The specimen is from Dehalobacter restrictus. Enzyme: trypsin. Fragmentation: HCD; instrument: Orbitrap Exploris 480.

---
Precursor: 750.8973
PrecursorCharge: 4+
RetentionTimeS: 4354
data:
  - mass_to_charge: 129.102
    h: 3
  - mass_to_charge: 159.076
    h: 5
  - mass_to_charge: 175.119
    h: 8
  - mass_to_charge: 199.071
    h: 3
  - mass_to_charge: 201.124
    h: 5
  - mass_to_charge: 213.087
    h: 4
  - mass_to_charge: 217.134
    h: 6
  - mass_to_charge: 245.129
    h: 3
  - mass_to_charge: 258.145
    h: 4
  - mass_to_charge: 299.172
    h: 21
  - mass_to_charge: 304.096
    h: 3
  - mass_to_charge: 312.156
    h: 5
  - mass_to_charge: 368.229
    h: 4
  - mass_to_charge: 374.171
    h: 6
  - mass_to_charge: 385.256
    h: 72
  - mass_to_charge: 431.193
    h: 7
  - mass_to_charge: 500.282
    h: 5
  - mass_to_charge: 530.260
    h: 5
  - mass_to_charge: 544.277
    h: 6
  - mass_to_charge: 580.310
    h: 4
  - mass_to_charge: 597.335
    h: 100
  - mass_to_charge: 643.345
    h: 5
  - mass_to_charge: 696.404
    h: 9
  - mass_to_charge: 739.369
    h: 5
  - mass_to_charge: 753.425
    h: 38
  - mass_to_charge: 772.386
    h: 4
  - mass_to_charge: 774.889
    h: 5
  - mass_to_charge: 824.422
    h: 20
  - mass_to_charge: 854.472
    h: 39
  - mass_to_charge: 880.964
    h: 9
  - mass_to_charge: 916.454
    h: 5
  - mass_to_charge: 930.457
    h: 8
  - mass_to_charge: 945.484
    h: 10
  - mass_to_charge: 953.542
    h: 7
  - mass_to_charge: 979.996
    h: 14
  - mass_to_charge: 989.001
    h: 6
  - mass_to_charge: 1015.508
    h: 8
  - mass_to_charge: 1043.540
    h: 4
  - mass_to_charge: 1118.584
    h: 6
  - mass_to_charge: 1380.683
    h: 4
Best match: IGPFEVESALAEHPAVLESAVTGVPDPIR, probability 0.99
Modifications: none | Formula: C135H214N34O43 | Theoretical neutral mass: 2999.5604 Da | Explained intensity: 95% | Measured neutral mass: 2999.560 Da
Assigned peaks:
- y1, 175.119
- y3, 385.256
- y4, 500.282
- y5, 597.335
- y5²⁺, 299.172
- y6, 696.404
- y7, 753.425
- y8, 854.472
- y9, 953.542
- b5, 544.277
- b6, 643.345
- b7, 772.386
- b9, 930.457
- b10, 1043.540
- b13, 1380.683
- b14²⁺, 739.369
- b15²⁺, 774.889
- b16²⁺, 824.422
- b17²⁺, 880.964
- b18²⁺, 945.484
- b19²⁺, 989.001
- y3-NH3, 368.229
- y5-NH3, 580.310
- b19-H2O²⁺, 979.996
- b20-H2O²⁺, 1015.508
- internal SA, 159.076
- internal VT, 201.124
- internal PD, 213.087
- internal PF-CO, 217.134
- internal PF, 245.129
- internal SAV, 258.145
- internal VPD, 312.156
- internal PFE, 374.171
- internal GPFE, 431.193